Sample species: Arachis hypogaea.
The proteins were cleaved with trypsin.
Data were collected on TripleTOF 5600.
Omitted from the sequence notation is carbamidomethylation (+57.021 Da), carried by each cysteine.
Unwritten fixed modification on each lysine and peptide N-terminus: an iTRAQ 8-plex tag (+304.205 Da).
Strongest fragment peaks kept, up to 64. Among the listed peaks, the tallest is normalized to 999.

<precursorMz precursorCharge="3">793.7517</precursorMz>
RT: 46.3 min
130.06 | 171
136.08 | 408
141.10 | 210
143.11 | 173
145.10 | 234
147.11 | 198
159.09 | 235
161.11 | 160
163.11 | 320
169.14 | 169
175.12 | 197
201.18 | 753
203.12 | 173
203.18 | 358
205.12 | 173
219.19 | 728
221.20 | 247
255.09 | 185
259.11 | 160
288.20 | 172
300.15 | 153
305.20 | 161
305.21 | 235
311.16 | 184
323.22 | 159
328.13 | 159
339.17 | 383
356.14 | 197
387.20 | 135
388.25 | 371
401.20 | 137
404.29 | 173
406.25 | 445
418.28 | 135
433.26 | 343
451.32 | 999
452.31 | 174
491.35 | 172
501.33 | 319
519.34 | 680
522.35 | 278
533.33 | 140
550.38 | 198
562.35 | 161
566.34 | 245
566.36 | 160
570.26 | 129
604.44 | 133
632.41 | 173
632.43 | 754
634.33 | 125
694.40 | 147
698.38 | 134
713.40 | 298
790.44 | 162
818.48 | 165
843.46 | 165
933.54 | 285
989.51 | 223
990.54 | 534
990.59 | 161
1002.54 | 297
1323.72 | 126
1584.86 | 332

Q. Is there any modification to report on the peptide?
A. Yes, this peptide carries deamidation on N5 and oxidation on M8.

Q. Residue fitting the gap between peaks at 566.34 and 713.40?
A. The residue mass of phenylalanine (F) is 147.07, which matches the gap of 147.06.

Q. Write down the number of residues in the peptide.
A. A total of 15 residues.

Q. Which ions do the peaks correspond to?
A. [(451.32, "y_1+ +K"), (566.34, "y_2+ +D"), (713.40, "y_3+ +F"), (989.51, "y_5+ +FE"), (406.25, "b_1+ +T"), (519.34, "b_2+ +I"), (632.43, "b_3+ +I"), (933.54, "b_5+ +WN(+0.98)"), (990.54, "b_6+ +G"), (501.33, "b_2-H2O+"), (491.35, "a_2+"), (604.44, "a_3+"), (159.09, "immonium W")]

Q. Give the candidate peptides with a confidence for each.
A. TIIWN(+0.98)GPM(+15.99)GVFEFDK
Reliability: 0.98
Next best: none

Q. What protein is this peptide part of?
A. Phosphoglycerate kinase (Ahy_B08g090730, A0A444Y0K3), residues 399 to 413 (not unique: other genes encoding it, 1).

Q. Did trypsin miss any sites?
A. None were missed.